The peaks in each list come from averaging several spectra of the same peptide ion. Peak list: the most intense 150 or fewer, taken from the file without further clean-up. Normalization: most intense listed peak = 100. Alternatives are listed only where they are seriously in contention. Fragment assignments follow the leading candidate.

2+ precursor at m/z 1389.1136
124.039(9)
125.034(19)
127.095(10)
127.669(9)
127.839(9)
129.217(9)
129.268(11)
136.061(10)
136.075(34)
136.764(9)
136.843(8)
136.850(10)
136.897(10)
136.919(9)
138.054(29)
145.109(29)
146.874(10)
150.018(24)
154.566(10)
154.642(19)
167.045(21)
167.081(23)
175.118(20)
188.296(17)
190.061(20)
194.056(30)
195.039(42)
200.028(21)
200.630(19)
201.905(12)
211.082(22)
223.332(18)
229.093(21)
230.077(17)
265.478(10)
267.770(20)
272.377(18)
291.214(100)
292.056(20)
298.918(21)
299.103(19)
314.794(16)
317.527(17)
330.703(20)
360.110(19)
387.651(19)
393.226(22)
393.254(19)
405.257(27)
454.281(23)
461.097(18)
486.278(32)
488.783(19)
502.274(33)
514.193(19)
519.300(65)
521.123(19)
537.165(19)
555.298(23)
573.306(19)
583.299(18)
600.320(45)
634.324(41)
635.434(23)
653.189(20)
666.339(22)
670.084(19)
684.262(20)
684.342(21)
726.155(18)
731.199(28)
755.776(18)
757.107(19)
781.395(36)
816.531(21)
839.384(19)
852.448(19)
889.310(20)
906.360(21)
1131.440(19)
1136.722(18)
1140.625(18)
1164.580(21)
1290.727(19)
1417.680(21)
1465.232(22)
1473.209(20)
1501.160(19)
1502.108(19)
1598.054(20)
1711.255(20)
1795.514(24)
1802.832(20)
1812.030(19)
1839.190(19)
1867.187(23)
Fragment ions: 291.214 -> y1 +K[+144.1021] | 405.257 -> y2 +N | 519.300 -> y3 +N | 634.324 -> y4 +D | 781.395 -> y5 +F | 486.278 -> b3 +[+144.1021]-LNN | 600.320 -> b4 +N | 502.274 -> y3-NH3 | 583.299 -> b4-NH3 | 136.075 -> imm(Y) | 145.109 -> cleaved tag
Ranked matches:
#1 [+144.1021]-LNNNC[+57.0215]YEQDDDEQTLFDNNK[+144.1021] (0.90)
Modified residues: an iTRAQ 4-plex tag on the N-terminus, carbamidomethylation on C5 and an iTRAQ 4-plex tag on K20; Chemical formula: C109[13C]6H173N31[15N]2O45S; Bond coverage: 7 of 19; Order not fixed by the main ion series: L1-N3, C5-L15

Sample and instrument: The specimen is from Plasmodium falciparum. MS/MS fragmentation: HCD.